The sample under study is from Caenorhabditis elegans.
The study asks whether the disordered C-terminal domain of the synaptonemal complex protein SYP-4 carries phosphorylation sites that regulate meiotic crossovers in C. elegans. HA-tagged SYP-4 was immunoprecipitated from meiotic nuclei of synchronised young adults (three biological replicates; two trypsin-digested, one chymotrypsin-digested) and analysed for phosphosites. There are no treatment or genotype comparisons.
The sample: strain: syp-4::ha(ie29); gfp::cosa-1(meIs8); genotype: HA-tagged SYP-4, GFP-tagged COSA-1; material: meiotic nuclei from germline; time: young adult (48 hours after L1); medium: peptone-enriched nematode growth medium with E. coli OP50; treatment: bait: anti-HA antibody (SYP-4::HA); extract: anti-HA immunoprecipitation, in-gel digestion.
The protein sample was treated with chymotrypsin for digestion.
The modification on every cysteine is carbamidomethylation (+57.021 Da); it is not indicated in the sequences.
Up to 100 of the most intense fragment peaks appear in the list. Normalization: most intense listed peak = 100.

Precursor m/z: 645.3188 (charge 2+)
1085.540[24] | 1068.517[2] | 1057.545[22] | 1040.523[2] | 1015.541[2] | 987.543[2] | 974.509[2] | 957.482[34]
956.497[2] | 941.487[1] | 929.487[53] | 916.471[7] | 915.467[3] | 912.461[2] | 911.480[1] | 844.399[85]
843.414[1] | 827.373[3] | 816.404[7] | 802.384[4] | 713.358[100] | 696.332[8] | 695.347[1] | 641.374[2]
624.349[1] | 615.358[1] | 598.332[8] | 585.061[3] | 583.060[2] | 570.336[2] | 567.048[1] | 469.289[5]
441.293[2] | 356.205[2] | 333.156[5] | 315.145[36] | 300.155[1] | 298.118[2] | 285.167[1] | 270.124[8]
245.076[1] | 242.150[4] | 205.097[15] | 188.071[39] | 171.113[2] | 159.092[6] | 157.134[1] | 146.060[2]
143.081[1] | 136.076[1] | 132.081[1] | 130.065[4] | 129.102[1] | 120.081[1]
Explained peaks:
205.097  y(1)
333.156  y(2)
285.167  b(2)
356.205  b(3)
469.289  b(4)
598.332  b(5)
713.358  b(6)
844.399  b(7)
957.482  b(8)
1085.540  b(9)
315.145  y(2)-H2O
695.347  b(6)-H2O
696.332  b(6)-NH3
827.373  b(7)-NH3
1068.517  b(9)-NH3
441.293  a(4)
570.336  a(5)
816.404  a(7)
929.487  a(8)
1057.545  a(9)
242.150  internal IQ
245.076  internal ED
159.092  Imm-W
Best candidate: RQALEDMIQW, 99%
Modifications: none
Chemical formula: C56H88N16O17S
Share of listed intensity explained: 80%
Bond coverage: 8 of 9
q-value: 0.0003
Protein match: T-complex protein 1 subunit gamma (cct-3, Q9N4J8)
Precursor neutral mass: 1288.623 Da
Order taken from the database: R1-Q2